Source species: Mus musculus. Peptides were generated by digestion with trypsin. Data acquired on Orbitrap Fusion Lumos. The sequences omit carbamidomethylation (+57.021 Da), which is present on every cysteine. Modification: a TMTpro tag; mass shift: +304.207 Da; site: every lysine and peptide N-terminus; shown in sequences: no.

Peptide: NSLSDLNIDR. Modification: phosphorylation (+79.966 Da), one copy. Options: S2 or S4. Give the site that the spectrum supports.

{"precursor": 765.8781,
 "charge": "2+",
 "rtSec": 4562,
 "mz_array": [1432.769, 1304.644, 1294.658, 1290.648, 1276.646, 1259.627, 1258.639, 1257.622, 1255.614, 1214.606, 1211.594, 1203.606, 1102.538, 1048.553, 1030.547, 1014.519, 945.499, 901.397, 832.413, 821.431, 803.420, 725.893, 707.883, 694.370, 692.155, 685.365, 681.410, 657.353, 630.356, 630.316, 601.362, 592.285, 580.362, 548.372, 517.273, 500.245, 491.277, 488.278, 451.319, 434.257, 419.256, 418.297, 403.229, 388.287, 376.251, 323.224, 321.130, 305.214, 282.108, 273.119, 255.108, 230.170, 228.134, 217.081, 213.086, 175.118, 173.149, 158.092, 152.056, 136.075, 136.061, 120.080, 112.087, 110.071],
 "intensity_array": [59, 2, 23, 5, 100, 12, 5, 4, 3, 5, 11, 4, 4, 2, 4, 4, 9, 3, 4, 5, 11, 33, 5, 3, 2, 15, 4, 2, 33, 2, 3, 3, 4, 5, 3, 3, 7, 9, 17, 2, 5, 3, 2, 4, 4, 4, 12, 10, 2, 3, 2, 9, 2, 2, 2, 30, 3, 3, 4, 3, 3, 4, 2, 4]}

Result: site S2, NS(ph)LSDLNIDR. Fits S2, not S4: y7 at 832.413 and y8 at 945.499.

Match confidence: 99%
Fragment matches:
mz,ion
112.09,imm R-NH3
158.09,y1-NH3
175.12,y1
273.12,y2-NH3
305.21,whole tag
403.23,y3
419.26,b1
488.28,b2-H3PO4
500.25,y4-NH3
517.27,y4
601.36,b3-H3PO4
630.36,y5
803.42,b5-H3PO4
832.41,y7
901.40,b5
945.50,y8
1014.52,y9-H3PO4
1030.55,b7-H3PO4